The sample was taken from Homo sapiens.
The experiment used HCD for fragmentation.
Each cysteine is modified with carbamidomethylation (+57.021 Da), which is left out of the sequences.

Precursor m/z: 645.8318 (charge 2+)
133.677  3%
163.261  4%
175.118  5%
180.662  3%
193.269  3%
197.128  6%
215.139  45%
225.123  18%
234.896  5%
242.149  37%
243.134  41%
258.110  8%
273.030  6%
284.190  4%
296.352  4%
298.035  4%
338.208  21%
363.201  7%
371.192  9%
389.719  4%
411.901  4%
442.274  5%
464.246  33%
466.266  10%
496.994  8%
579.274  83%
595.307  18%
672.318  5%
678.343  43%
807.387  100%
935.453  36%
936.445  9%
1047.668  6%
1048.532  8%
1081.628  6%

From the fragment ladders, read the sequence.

The precursor m/z of 645.8318 at charge 2+ translates to a neutral mass of 1289.649 Da.

The y-ion series, read from the C-terminus, with a start of 19.018 (water plus a proton):
y1 175.118: +156.100 = R
y3 363.201: +188.083 = a gap consistent with S + T
y4 464.246: +101.045 = T
y5 579.274: +115.028 = D
y6 678.343: +99.069 = V
y7 807.387: +129.044 = a gap consistent with E
y8 935.453: +128.066 = Q
y9 1048.532: +113.079 = L/I
Delta (MH+ - last y): 242.12 = a gap consistent with E + L/I, or K + N

Partial sequence: <242.12>LQ<129.044>VDT<188.083>R. Any L could be I.

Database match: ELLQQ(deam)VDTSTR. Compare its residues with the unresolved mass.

Gap 242.12 -> EL (242.127)
Gap 129.044 -> Q(deam) (129.043)
Gap 188.083 -> ST (188.080)
The peptide's calculated mass is 1289.646 Da.

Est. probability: 99%
What each peak is: y1 = 175.118 | y3 = 363.201 | y4 = 464.246 | y5 = 579.274 | y6 = 678.343 | y7 = 807.387 | y8 = 935.453 | y9 = 1048.532 | b2 = 243.134 | b2-H2O = 225.123 | b3-H2O = 338.208 | b4-H2O = 466.266 | b5-H2O = 595.307 | a2 = 215.139 | internal-LQ = 242.149 | internal-QQ(deam) = 258.110 | internal-LQQ(deam) = 371.192